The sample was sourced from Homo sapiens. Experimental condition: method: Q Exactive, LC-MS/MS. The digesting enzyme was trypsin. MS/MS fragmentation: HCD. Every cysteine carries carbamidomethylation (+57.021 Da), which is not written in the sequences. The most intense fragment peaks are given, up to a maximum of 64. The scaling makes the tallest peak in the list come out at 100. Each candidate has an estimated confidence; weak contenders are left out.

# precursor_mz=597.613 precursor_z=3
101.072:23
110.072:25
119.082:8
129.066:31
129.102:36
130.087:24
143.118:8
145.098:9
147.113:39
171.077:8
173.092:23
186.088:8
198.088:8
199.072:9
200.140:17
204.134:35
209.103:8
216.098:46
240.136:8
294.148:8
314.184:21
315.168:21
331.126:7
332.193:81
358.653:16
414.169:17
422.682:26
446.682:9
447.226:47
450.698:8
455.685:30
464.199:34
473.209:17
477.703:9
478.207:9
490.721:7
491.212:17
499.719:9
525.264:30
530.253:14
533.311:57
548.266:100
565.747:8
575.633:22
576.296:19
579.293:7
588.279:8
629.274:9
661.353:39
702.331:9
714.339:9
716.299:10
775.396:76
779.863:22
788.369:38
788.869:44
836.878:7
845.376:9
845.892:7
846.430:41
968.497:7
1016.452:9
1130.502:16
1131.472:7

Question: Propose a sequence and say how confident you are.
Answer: TNDDRNQTANLTN[Deamidated]QGK
Match confidence: 99%

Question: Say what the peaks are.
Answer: 101.07 is imm. Q; 129.10 is y1-H2O; 130.09 is y1-NH3; 145.10 is TA-CO internal; 147.11 is y1; 173.09 is TA internal; 186.09 is AN internal; 198.09 is b2-H2O; 199.07 is b2-NH3; 204.13 is y2; 216.10 is b2; 314.18 is y3-H2O; 315.17 is y3-NH3; 331.13 is b3; 332.19 is y3; 358.65 is b6++; 414.17 is b7-NH3++; 422.68 is b7++; 447.23 is y4; 464.20 is b8-H2O++; 473.21 is b8++; 499.72 is b9-H2O++; 530.25 is y5-H2O; 548.27 is y5; 565.75 is b10++; 661.35 is y6; 716.30 is b6; 775.40 is y7; 779.86 is y14-NH3++; 788.37 is y14++; 788.87 is y14++ isotope; 836.88 is y15-NH3++; 846.43 is y8; 1016.45 is b9; 1130.50 is b10

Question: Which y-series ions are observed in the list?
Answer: y1, y2, y3, y4, y5, y6, y7, y8 and y14.

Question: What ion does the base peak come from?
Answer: The annotation at m/z 548.266 is y5, which stands for the last 5 residues (TNQGK), charge 1+.

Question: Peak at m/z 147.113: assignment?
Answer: Peak m/z 147.113 -> y1: the last residue (K), charge 1+.